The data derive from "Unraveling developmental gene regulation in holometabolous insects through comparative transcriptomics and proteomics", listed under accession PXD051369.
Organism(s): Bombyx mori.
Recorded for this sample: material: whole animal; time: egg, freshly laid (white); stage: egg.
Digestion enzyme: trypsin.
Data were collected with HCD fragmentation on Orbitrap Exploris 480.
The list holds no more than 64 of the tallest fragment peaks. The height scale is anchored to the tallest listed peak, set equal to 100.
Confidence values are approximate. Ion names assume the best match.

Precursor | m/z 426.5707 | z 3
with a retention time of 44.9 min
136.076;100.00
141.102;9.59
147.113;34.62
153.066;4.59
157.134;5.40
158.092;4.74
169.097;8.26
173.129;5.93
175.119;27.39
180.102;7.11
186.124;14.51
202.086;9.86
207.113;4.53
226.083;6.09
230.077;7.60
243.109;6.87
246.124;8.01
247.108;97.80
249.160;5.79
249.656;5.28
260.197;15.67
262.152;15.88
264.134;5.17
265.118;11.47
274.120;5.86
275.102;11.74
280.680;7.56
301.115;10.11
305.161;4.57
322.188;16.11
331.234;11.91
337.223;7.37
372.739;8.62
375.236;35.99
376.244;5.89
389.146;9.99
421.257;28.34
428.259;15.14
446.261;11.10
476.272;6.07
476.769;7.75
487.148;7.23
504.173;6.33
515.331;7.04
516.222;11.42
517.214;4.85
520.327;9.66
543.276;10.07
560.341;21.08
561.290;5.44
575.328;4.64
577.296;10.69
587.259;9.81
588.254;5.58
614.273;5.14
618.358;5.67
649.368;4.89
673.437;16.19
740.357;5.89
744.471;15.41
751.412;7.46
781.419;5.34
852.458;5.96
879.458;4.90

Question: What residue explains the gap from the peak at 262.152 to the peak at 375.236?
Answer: Peak-to-peak difference 113.084; matches leucine or isoleucine (L/I), residue mass 113.084.

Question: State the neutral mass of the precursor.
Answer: The calculation (m/z − 1.00728) × 3 returns 1276.690 Da.

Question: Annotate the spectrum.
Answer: 175.12 y1, 262.15 y2, 375.24 y3, 280.68 y4(2+), 673.44 y5, 337.22 y5(2+), 744.47 y6, 372.74 y6(2+), 575.33 y9(2+), 158.09 y1-17, 428.26 y7-17(2+), 274.12 b2-18, 275.10 b2-17, 389.15 b3-17, 516.22 b4-18, 587.26 b5-18, 264.13 a2, 243.11 internal NQ, 136.08 imm. Y

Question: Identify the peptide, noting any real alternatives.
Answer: QYNQALK(cam)LSR
Certainty: high, 90%
Competing matches: -

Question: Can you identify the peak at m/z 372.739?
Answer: At m/z 372.739: y6(2+), corresponding to the last 6 residues (ALKLSR), charge 2+.

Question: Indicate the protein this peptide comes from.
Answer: 30K protein 8 (100146102, H9J4M4), residues 221 to 230; the same sequence is also encoded elsewhere (other genes: 1).

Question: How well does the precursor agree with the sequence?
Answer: The deviation from the calculated m/z of 426.5702 is +1.2 ppm.